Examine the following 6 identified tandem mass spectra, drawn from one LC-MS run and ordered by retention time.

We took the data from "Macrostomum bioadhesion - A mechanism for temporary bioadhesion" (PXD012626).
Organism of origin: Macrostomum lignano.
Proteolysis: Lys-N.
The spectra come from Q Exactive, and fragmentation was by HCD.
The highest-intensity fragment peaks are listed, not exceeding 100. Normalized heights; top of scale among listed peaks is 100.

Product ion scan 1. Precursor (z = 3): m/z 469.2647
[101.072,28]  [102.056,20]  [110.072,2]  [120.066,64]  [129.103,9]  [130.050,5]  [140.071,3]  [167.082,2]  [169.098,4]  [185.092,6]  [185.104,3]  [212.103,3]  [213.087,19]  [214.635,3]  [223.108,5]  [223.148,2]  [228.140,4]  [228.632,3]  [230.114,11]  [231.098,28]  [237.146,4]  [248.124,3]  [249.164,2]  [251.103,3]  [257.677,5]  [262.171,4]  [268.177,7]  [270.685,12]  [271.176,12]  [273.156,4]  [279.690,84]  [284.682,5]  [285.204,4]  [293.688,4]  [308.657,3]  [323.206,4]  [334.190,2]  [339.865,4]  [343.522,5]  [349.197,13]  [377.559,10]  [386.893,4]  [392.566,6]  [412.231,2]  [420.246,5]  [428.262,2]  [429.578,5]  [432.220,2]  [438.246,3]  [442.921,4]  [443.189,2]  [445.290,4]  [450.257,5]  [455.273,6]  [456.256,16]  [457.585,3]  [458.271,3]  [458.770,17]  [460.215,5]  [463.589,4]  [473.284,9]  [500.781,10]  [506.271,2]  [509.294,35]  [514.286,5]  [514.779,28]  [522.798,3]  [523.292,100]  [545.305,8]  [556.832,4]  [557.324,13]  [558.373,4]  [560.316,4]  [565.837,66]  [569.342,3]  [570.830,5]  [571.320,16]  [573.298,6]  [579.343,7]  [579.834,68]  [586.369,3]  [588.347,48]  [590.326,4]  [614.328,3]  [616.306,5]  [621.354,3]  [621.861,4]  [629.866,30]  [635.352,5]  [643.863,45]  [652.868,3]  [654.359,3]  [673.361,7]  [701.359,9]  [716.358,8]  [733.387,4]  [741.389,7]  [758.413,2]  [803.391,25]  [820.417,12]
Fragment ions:
ion	m/z
imm Q	101.072
y1-18	102.056
y1	120.066
b4-18^2	228.140
b4-17^2	228.632
y2-18	230.114
y2-17	231.098
b4^2	237.146
y2	248.124
b2-17	268.177
b5-18^2	284.682
b2	285.204
b5^2	293.688
a4	445.290
b8-17^2	450.257
b4-18	455.273
b4-17	456.256
RSTI internal	458.271
b8^2	458.770
SSRE internal	460.215
parent-17^3	463.589
b4	473.284
b9-18^2	514.286
b9-17^2	514.779
b9^2	523.292
a5	558.373
b5-17	569.342
b10-18^2	570.830
b10-17^2	571.320
b10^2	579.834
b5	586.369
b11-17^2	635.352
b11^2	643.863
y6-17	716.358
y6	733.387
y7-17	803.391
y7	820.417
Sequences that fit:
1. KRSTISSREIQT - 0.99
Calculated mass: 1404.7685 Da; Bonds covered: 8 of 11

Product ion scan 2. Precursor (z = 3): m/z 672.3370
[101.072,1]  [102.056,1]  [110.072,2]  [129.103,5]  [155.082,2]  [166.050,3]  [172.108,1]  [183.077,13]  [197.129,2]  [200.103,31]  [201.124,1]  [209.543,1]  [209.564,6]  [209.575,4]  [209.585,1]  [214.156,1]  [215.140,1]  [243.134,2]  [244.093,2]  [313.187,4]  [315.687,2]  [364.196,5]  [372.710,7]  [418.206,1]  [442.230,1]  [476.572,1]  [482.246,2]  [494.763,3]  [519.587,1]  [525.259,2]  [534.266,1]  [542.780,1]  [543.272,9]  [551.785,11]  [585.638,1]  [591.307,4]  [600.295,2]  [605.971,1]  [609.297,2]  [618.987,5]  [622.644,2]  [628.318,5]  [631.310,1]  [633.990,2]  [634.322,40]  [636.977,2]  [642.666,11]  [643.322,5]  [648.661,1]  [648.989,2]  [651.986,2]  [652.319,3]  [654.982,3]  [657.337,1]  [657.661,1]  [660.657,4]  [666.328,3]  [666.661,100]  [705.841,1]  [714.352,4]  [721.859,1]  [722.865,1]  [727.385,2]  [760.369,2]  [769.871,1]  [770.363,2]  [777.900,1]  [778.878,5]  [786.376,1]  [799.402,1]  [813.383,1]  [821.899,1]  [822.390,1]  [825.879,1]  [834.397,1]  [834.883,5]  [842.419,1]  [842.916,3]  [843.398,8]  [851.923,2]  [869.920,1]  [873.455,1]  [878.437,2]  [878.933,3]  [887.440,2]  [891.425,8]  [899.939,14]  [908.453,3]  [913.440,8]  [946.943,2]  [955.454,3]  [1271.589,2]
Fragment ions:
ion	m/z
imm Q	101.072
imm E	102.056
a2	172.108
b2-17	183.077
b2	200.103
LE-28 internal	215.140
LE internal	243.134
y2-18	244.093
b3	313.187
y6-17^2	364.196
y6^2	372.710
y3	418.206
b4	442.230
y9-18^2	542.780
y9-17^2	543.272
y9^2	551.785
y10-18^2	600.295
y15^3	605.971
y10^2	609.297
y16^3	648.661
parent-18^3	666.328
parent-17^3	666.661
y12-17^2	714.352
y12^2	722.865
y6-17	727.385
y13-17^2	778.878
b14^2	799.402
y14-17^2	843.398
y7	873.455
y15-17^2	899.939
y15^2	908.453
b8	913.440
b11	1271.589
Sequences that fit:
1. AQLEEARDQTEAVRREN - 0.99
Calculated mass: 2013.9828 Da; Bonds covered: 10 of 16

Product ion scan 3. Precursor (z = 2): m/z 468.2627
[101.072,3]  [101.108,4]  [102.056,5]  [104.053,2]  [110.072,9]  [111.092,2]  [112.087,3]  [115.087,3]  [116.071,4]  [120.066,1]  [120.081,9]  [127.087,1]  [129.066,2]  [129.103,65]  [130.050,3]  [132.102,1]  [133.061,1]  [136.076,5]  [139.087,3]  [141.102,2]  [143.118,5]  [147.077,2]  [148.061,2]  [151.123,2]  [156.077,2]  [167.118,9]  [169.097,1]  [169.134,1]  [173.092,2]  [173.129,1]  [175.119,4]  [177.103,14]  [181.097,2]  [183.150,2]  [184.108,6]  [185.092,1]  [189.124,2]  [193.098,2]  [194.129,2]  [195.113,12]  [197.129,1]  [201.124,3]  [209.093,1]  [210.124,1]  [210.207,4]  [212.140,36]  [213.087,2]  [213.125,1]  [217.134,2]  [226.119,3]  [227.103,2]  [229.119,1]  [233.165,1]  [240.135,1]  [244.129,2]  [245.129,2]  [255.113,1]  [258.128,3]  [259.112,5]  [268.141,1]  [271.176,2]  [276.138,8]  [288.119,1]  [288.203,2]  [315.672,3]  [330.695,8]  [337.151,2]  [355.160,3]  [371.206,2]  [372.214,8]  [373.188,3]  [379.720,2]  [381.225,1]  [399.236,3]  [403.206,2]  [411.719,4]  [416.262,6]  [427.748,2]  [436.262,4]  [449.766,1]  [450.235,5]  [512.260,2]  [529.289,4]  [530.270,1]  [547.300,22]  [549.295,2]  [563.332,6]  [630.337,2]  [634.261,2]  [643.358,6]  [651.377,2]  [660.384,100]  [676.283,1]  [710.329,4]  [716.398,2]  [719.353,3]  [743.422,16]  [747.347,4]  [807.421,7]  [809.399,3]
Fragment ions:
ion	m/z
imm Q	101.072
a1	101.108
imm M	104.053
imm R-17	112.087
imm F	120.081
y1	132.102
b2-64	212.140
b2-18	258.128
b2-17	259.112
y2-17	271.176
b2	276.138
y2	288.203
y5^2	330.695
b3	373.188
y3-17	399.236
y3	416.262
parent-64^2	436.262
PFQR internal	529.289
y4	563.332
y5-17	643.358
y5	660.384
y6-64	743.422
y6	807.421
Sequences that fit:
1. KM[Oxidation]PFQRL - 0.99
Calculated mass: 934.5059 Da; Bonds covered: 6 of 6

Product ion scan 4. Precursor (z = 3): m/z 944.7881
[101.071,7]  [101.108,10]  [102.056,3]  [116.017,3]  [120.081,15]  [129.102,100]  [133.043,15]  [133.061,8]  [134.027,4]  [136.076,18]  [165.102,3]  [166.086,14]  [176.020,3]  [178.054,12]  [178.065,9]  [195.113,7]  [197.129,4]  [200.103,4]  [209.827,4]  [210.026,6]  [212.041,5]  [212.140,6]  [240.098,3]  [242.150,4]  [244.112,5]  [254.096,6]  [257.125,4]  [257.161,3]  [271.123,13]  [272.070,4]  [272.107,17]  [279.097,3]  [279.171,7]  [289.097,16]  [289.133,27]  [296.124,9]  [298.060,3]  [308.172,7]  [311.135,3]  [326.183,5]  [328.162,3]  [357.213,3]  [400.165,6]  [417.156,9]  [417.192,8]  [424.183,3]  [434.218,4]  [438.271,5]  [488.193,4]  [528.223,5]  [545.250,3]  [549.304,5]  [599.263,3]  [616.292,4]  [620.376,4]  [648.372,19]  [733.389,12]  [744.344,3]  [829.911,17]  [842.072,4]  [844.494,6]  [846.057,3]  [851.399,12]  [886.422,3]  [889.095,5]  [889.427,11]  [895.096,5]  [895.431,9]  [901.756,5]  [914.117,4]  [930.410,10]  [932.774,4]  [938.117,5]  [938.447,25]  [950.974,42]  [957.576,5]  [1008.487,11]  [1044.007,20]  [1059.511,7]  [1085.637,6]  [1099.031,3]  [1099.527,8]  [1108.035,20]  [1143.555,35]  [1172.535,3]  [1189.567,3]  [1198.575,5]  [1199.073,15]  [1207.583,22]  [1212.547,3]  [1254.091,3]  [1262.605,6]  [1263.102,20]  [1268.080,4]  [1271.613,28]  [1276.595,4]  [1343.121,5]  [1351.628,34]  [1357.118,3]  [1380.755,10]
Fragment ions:
ion	m/z
imm Q	101.071
a1	101.108
imm E	102.056
imm F	120.081
imm C(cam)	133.043
imm Y	136.076
y1	166.086
QA internal	200.103
QQ internal	257.125
b2-18	271.123
b2-17	272.107
y2	279.171
C[Carbamidomethyl]Q internal	289.097
b2	289.133
QQA internal	328.162
b3-17	400.165
C[Carbamidomethyl]QQ internal	417.156
b3	417.192
C[Carbamidomethyl]QQA internal	488.193
b4-17	528.223
b4	545.250
b5-17	599.263
b5	616.292
b6	744.344
y14^2	829.911
b15^2	886.422
b8	930.410
parent-18^3	938.117
parent-17^3	938.447
y16^2	950.974
y17^2	1008.487
y18^2	1044.007
y9	1059.511
y19-18^2	1099.031
y19-17^2	1099.527
y19^2	1108.035
y20^2	1143.555
b10	1172.535
y21-18^2	1198.575
y21-17^2	1199.073
y21^2	1207.583
y22-18^2	1262.605
y22-17^2	1263.102
b22-17^2	1268.080
y22^2	1271.613
b22^2	1276.595
y23-17^2	1343.121
y23^2	1351.628
Sequences that fit:
1. KC[Carbamidomethyl]QQAQADLESVQRESRGYSTEIF isolated at M+2 - 0.99
Calculated mass: 2829.3352 Da; Bonds covered: 12 of 23

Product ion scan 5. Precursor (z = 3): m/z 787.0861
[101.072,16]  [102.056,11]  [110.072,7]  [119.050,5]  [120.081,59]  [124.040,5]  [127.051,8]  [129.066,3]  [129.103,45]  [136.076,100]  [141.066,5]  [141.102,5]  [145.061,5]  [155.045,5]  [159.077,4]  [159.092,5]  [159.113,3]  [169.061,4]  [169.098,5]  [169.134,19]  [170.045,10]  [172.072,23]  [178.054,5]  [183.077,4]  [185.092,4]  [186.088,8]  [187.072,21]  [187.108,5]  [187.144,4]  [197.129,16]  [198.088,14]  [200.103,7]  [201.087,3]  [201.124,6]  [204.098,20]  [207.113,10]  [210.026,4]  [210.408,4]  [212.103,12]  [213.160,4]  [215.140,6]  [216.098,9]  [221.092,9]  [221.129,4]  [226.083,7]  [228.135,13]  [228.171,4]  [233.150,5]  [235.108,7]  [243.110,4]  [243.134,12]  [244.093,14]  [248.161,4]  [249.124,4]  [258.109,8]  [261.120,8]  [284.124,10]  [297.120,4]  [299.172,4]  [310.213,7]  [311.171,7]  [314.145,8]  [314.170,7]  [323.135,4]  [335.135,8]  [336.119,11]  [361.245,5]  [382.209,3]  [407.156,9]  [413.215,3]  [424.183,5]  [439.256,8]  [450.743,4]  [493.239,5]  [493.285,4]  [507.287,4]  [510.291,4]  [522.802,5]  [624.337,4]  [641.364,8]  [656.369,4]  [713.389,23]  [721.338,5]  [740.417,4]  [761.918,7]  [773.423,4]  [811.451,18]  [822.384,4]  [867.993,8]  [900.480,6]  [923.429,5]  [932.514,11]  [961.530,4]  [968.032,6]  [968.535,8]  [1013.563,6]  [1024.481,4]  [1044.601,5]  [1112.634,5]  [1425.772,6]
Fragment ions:
ion	m/z
imm Q	101.072
imm E	102.056
b2^2	129.103
imm Y	136.076
y2-18	186.088
y2-17	187.072
y2	204.098
y3-18	243.110
y3-17	244.093
y3	261.120
VQA internal	299.172
PVL internal	310.213
NPV internal	311.171
QAN internal	314.145
LEA internal	314.170
YGN internal	335.135
ANPV internal	382.209
y4-17	407.156
VQAN internal	413.215
y4	424.183
PVLE internal	439.256
b8^2	450.743
b9^2	507.287
PVLEA internal	510.291
b12^2	656.369
b13^2	713.389
b14^2	761.918
b15^2	811.451
b16^2	867.993
b8	900.480
b17^2	932.514
b18^2	968.032
b18^2 M+1	968.535
b9	1013.563
b10	1112.634
b13	1425.772
Sequences that fit:
1. KKGSLEEQIVQANPVLEAYGNA isolated at M+1 - 0.99
Calculated mass: 2357.2227 Da; Bonds covered: 13 of 21

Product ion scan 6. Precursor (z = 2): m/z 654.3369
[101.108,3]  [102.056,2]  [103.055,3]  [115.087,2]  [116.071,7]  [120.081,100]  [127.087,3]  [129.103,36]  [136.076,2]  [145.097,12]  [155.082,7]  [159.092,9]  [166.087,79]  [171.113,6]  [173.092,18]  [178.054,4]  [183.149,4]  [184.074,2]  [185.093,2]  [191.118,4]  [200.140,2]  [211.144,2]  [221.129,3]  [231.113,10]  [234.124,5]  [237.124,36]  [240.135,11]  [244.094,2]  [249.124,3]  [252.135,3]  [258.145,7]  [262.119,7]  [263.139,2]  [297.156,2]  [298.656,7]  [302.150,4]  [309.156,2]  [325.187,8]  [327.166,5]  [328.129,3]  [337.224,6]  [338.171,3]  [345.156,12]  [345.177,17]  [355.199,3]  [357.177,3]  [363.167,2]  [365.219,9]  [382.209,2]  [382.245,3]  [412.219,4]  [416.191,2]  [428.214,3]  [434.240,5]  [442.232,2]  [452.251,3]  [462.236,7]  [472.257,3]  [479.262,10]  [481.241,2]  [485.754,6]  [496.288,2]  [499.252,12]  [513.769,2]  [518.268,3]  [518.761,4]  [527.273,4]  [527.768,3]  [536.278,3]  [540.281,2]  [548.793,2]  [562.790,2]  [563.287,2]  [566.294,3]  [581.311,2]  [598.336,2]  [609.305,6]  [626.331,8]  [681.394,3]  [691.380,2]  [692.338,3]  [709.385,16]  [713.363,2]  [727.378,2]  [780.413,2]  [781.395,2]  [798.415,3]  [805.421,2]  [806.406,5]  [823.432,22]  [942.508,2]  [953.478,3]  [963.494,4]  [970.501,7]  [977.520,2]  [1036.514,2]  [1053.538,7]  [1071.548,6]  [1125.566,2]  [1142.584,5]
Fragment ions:
ion	m/z
a1	101.108
imm E	102.056
imm F	120.081
PG-28 internal	127.087
TA-28 internal	145.097
PG internal	155.082
y1	166.087
TA internal	173.092
PL-28 internal	183.149
SP internal	185.093
PL internal	211.144
FT-28 internal	221.129
FT-18 internal	231.113
NF-28 internal	234.124
y2	237.124
b2-18	240.135
FT internal	249.124
PGP internal	252.135
b2	258.145
NF internal	262.119
b6^2	298.656
PLN internal	325.187
b3-18	327.166
y3	338.171
NFT-18 internal	345.156
b3	345.177
b7^2	355.199
NFT internal	363.167
PGPL internal	365.219
GPLN internal	382.209
b8^2	412.219
b4	442.232
PLNF internal	472.257
PGPLN internal	479.262
b5-18	481.241
b9^2	485.754
b5	499.252
b10-18^2	527.273
b10-17^2	527.768
b10^2	536.278
b11-18^2	562.790
b11-17^2	563.287
PGPLNF internal	626.331
a7	681.394
b7-18	691.380
b7	709.385
b8-18	805.421
b8-17	806.406
b8	823.432
a9	942.508
b9-17	953.478
y9	963.494
b9	970.501
b10-18	1053.538
b10	1071.548
b11-17	1125.566
b11	1142.584
Sequences that fit:
1. KESPGPLNFTAF - 0.99
Calculated mass: 1306.6558 Da; Bonds covered: 10 of 11